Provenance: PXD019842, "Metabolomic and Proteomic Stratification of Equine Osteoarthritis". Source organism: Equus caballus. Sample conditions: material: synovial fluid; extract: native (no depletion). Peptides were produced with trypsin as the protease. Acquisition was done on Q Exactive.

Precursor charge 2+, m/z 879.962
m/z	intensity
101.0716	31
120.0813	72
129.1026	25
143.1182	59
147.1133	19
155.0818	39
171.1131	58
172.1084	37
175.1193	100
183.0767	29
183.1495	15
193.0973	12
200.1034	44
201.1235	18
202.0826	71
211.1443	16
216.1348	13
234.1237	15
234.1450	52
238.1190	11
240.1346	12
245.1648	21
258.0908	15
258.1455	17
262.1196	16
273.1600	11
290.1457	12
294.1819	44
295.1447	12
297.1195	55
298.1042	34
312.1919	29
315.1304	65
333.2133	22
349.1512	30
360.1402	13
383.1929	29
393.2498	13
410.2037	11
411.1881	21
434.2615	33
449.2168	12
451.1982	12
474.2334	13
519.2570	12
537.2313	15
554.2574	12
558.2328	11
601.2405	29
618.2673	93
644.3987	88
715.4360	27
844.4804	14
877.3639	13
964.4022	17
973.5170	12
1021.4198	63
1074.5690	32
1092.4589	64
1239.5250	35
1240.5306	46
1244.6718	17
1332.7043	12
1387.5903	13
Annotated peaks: y1 = 147.11; y2 = 234.15; y3 = 333.21; y4 = 434.26; y6 = 644.40; y7 = 715.44; y8 = 844.48; y9 = 973.52; y10 = 1074.57; y12 = 1244.67; b2 = 200.10; b3 = 315.13; y1-H2O = 129.10; y2-H2O = 216.13; b2-NH3 = 183.08; b3-H2O = 297.12; b3-NH3 = 298.10; b4-H2O = 410.20; b4-NH3 = 411.19; b6-H2O = 554.26; a1 = 101.07; a2 = 172.11; internal PLT-H2O = 294.18; internal PLT = 312.19; internal TEE = 360.14
Top candidate: QADLSGITEEAPLTVSK - confident
Modified residues: none; Matched intensity: 41%; Bonds covered: 12 of 16; Observed mass: 1757.909 Da; Residues the ladder does not order: Q1-A2, L4-S5, G6-I7, P12-L13
Another precursor seems to contribute: AVSNFFAGSC(cam)VPC(cam)ADR/2 at m/z 879.39, with b2 = 171.11; y1 = 175.12; b3 = 258.15; y2 = 290.15; b5 = 519.26; y5 = 618.27; y7 = 877.36; y8 = 964.40; y9 = 1021.42; y10 = 1092.46; y11 = 1239.53